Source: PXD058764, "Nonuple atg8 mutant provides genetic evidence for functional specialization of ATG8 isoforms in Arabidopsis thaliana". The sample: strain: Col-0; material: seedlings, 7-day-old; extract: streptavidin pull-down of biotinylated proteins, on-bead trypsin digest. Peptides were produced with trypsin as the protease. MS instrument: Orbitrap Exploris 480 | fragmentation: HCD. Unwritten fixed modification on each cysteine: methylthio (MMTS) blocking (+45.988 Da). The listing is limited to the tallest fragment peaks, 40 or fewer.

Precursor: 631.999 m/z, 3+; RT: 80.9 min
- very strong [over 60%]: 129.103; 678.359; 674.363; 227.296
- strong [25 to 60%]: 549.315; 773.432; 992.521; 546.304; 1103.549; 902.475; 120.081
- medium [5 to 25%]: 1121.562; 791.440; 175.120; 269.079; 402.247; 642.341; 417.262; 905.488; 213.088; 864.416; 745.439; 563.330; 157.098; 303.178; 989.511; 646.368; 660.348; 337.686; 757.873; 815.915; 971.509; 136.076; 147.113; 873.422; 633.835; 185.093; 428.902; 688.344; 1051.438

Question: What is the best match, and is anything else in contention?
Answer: RFIEQVESNIEFVQR [high, 99%]

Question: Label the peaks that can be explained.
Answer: immonium F = 120.081, y1 = 175.120, y2 = 303.178, b5++ = 337.686, y3 = 402.247, b3 = 417.262, b4 = 546.304, y4 = 549.315, a5 = 646.368, y5-H2O = 660.348, b5 = 674.363, y5 = 678.359, a6 = 745.439, b6 = 773.432, y6 = 791.440, b7 = 902.475, y7 = 905.488, b8 = 989.511, y8 = 992.521, b9 = 1103.549, y9 = 1121.562

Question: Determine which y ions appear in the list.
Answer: y1, y2, y3, y4, y5, y6, y7, y8 and y9.